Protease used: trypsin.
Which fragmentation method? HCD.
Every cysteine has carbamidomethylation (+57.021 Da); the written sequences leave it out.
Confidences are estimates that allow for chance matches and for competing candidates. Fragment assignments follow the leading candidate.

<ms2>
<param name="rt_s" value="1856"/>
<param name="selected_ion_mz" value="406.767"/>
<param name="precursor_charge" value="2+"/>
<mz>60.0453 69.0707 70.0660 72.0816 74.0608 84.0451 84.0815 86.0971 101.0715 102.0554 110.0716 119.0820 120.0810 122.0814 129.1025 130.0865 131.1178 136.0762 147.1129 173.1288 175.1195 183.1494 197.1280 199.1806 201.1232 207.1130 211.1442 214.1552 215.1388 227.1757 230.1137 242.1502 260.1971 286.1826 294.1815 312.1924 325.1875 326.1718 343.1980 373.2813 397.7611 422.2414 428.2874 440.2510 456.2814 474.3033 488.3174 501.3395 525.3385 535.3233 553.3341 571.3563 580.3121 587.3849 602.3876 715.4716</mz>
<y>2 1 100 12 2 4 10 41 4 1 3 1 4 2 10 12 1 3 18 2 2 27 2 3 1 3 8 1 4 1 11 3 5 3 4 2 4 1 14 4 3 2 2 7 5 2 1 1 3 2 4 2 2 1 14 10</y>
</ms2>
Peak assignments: imm(P) (70.0660), imm(T) (74.0608), imm(Q-NH3) (84.0451), imm(K-NH3) (84.0815), imm(L/I) (86.0971), imm(Q) (101.0715), y1-H2O+ (129.1025), y1-NH3+ (130.0865), y1+ (147.1129), a2+ (183.1494), internal-LT-H2O (197.1280), internal-LI-CO (199.1806), b2+ (211.1442), internal-QL-CO (214.1552), internal-LT (215.1388), internal-LI (227.1757), internal-TQ (230.1137), internal-QL (242.1502), y2+ (260.1971), b3-H2O+ (294.1815), b3+ (312.1924), internal-LTQ-H2O (325.1875), internal-LTQ (343.1980), y3+ (373.2813), precursor-H2O++ (397.7611), b4-H2O+ (422.2414), b4+ (440.2510), internal-LTQL (456.2814), y4+ (501.3395), a5+ (525.3385), b5-H2O+ (535.3233), b5+ (553.3341), y5+ (602.3876), y6+ (715.4716)
Putative IDs: {"PLTQLIK": 0.90}
Modified residues: none | Elemental formula: C38H69N9O10 | Theoretical neutral mass: 811.5167 Da | Explained intensity: 86%